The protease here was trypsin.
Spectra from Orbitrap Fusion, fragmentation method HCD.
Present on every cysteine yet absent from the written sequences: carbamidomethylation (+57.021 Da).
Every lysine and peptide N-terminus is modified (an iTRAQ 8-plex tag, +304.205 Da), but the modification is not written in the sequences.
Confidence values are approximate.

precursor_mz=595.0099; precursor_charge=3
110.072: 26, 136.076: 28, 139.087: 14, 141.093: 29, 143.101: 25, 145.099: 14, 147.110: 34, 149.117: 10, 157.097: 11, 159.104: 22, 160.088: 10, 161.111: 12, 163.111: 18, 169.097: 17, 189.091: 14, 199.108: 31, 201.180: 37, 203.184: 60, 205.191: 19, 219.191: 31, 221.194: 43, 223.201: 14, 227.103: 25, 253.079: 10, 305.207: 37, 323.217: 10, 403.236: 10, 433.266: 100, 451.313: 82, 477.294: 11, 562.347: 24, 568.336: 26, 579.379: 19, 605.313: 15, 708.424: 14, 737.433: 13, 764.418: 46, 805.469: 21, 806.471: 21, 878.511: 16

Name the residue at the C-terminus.
Lysine, written K.

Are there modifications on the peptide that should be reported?
None to report.

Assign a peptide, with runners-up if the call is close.
QYPALTPEQK
Estimated confidence: 99%

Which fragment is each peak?
136.08 (imm. Y), 403.24 (y4++), 433.27 (b1), 451.31 (y1), 562.35 (y2-NH3), 568.34 (a2), 579.38 (y2), 708.42 (y3), 764.42 (b4), 805.47 (y4), 806.47 (y4 isotope)

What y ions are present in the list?
y1, y2, y3 and y4.

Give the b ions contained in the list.
b1 and b4.

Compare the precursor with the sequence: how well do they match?
Calculated m/z: 595.0118; error: -3.3 ppm.